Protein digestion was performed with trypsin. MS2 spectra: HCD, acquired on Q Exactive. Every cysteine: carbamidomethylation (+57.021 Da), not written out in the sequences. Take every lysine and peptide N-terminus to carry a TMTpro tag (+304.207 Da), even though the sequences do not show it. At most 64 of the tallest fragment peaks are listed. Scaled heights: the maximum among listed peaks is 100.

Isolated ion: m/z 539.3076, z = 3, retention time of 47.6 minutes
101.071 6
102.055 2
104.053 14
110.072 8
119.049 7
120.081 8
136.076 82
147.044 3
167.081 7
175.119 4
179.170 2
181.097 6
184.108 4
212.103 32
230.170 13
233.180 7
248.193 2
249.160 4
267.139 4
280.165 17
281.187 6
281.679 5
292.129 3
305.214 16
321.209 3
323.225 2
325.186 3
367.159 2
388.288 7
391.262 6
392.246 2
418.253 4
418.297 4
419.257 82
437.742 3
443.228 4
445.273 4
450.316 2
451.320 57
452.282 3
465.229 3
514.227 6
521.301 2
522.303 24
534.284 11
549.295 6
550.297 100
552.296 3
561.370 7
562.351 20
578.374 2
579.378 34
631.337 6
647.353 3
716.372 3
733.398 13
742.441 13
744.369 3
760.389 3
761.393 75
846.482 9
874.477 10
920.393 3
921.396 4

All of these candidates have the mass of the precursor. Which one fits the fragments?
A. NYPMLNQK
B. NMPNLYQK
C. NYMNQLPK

Answer: B, NMPNLYQK. Matched b and y ions stand at 3 for A, 8 for B and 3 for C.

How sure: secure, 99%
Labelled peaks:
* 101.071 = immonium Q
* 104.053 = immonium M
* 136.076 = immonium Y
* 184.108 = PN-CO internal
* 212.103 = PN internal
* 281.679 = y2-NH3++
* 292.129 = YQ internal
* 305.214 = cleaved tag
* 325.186 = PNL internal
* 391.262 = a1
* 419.257 = b1
* 451.320 = y1
* 522.303 = a2
* 550.297 = b2
* 561.370 = y2-H2O
* 562.351 = y2-NH3
* 579.378 = y2
* 647.353 = b3
* 733.398 = a4
* 742.441 = y3
* 744.369 = b4-NH3
* 761.393 = b4
* 846.482 = a5
* 874.477 = b5